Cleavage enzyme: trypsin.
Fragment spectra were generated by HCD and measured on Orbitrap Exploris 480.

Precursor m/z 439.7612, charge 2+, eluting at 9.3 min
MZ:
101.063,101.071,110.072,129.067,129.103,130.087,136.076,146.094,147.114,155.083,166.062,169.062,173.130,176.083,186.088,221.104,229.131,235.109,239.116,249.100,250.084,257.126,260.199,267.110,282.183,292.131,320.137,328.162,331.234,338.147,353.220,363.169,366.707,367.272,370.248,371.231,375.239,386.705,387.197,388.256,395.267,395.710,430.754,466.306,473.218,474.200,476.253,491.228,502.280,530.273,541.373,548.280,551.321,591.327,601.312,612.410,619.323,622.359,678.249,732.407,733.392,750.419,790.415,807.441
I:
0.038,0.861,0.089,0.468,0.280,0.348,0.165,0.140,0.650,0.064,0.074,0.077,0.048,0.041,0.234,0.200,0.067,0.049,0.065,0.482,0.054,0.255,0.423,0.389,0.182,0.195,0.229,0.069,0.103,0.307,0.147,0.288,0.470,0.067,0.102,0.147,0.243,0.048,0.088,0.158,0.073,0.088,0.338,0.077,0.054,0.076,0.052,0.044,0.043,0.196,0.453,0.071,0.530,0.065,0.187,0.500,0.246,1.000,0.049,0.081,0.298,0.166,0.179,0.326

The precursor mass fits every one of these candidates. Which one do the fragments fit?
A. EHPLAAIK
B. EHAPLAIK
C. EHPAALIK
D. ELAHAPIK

Select B (EHAPLAIK). b and y ions matched in the spectrum: 10 for A, 12 for B, 8 for C and 6 for D.

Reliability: 99%
Annotated peaks:
147.11 → y1
260.20 → y2
331.23 → y3
541.37 → y5
612.41 → y6
375.24 → y7 2+
267.11 → b2
338.15 → b3
548.28 → b5
619.32 → b6
732.41 → b7
366.71 → b7 2+
129.10 → y1-H2O
130.09 → y1-NH3
249.10 → b2-H2O
320.14 → b3-H2O
530.27 → b5-H2O
601.31 → b6-H2O
239.12 → a2
591.33 → a6
430.75 → parent-H2O 2+
282.18 → APL internal
353.22 → APLA internal
395.27 → PLAI internal
110.07 → imm. H
Probable second peptide in the scan: AGQAYQIK, charge 2, m/z 439.74; its peaks: b2 129.07, b3 257.13, b4 328.16, y3 388.26, b5 491.23, y4 551.32, y5 622.36, y6 750.42, y7 807.44